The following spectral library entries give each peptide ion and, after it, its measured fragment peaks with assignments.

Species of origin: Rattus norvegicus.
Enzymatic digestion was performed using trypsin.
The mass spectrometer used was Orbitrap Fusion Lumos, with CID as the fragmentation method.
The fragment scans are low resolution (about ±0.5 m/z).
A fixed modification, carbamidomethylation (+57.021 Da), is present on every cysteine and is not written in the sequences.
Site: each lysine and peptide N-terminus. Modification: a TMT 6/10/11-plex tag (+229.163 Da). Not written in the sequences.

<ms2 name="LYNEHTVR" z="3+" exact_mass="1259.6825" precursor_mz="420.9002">
<mass>749.34 620.33 588.39 552.42 548.39 539.54 512.24 506.24 494.35 489.35 465.26 446.25 444.60 443.75 440.28 438.58 429.85 415.03 412.01 410.18 409.32 406.45 405.52 404.83 403.07 401.07 399.83 394.31 376.26 375.22 345.11 343.41 322.16 312.33 303.31 284.73 274.12 256.73 247.59 175.14</mass>
<i>11 10 4 4 6 4 12 9 6 5 4 5 10 11 12 7 5 100 58 6 27 6 14 4 6 4 6 10 7 23 11 5 7 5 4 8 4 8 4 5</i>
<assignment>"b4+" "b3+" "" "" "" "" "y4+" "b2+" "" "" "" "" "" "b5++" "" "" "" "precursor-H2O+++" "" "" "" "" "" "" "" "" "" "" "y3+ 13C" "y3+" "" "" "" "" "" "" "y2+" "y4++" "" "y1+"</assignment>
</ms2>
Confidence: 99%

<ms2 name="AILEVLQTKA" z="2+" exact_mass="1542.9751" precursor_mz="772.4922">
<mass>1131.68 1045.72 1044.83 1018.68 1003.65 953.92 905.07 903.49 889.53 881.24 869.56 868.48 852.37 833.32 790.29 789.33 763.96 762.54 761.26 757.38 756.64 755.43 752.33 751.27 745.15 739.80 737.58 732.30 728.45 719.49 712.39 707.47 699.30 694.59 691.70 690.40 657.36 656.41 646.35 414.24</mass>
<i>55 36 31 28 32 87 37 38 41 62 36 44 36 28 32 45 95 32 59 33 55 45 41 28 28 36 32 41 100 45 27 39 54 38 27 43 45 37 26 29</i>
<assignment>"" "" "" "" "" "" "" "" "" "" "" "b6+" "" "" "" "y5+" "" "" "" "" "" "b5+" "" "" "" "" "" "" "" "" "" "" "" "" "" "" "" "b4+" "" "b2+"</assignment>
</ms2>
Confidence: 95%